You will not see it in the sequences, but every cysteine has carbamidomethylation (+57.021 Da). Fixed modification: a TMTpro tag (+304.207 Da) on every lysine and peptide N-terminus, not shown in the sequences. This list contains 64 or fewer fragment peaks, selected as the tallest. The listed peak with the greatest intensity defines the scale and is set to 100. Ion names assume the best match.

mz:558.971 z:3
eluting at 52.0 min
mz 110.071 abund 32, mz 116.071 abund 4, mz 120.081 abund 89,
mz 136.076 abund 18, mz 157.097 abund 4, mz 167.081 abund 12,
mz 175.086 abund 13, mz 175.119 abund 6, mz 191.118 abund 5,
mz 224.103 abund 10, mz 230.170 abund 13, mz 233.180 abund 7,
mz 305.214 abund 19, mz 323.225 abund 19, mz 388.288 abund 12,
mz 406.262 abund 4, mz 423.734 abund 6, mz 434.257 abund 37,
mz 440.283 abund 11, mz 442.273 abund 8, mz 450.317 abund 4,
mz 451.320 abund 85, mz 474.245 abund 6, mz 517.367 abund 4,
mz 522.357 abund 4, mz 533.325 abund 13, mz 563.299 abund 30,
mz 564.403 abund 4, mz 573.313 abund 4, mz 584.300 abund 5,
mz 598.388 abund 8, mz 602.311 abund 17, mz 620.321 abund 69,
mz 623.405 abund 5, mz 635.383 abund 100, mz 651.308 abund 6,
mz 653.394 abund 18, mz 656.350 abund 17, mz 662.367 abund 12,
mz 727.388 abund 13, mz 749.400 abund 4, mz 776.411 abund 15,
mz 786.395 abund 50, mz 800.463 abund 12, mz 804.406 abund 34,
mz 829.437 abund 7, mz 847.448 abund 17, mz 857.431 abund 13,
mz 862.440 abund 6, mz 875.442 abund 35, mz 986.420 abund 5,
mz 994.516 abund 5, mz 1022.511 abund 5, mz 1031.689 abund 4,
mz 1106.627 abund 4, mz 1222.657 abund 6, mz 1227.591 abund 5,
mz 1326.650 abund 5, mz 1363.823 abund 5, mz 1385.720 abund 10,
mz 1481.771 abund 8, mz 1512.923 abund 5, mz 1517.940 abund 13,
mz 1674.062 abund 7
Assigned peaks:
y1 451.320
y2 653.394
y3 800.463
b1 434.257
b2 563.299
b3 620.321
b5 804.406
b6 875.442
b7 1022.511
y2-H2O 635.383
b3-H2O 602.311
b5-H2O 786.395
b6-H2O 857.431
a1 406.262
a5 776.411
a6 847.448
a7 994.516
imm. F 120.081
cleaved tag 305.214
Top hit: EEGPSAFW(+15.99)K
Probability correct: 90%
Elemental formula: C65[13C]14H117N13[15N]4O22
Calculated monoisotopic mass: 1673.8910 Da
Backbone bonds with an ion: 7 of 8
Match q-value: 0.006
From protein: Electrogenic aspartate/glutamate antiporter SLC25A12, mitochondrial (Slc25a12, F1LX07)
Protein's organism: Rattus norvegicus
Precursor neutral mass: 1673.891 Da
Residues the ladder does not order: P4-S5

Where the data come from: The analysed material came from Rattus norvegicus. Experimental condition: material: hippocampus; time: young adult (8 weeks old at start); tmt mix: ethanol gavage and water gavage rats; fraction: 22. Digest: trypsin. The peptides were measured on Q Exactive HF.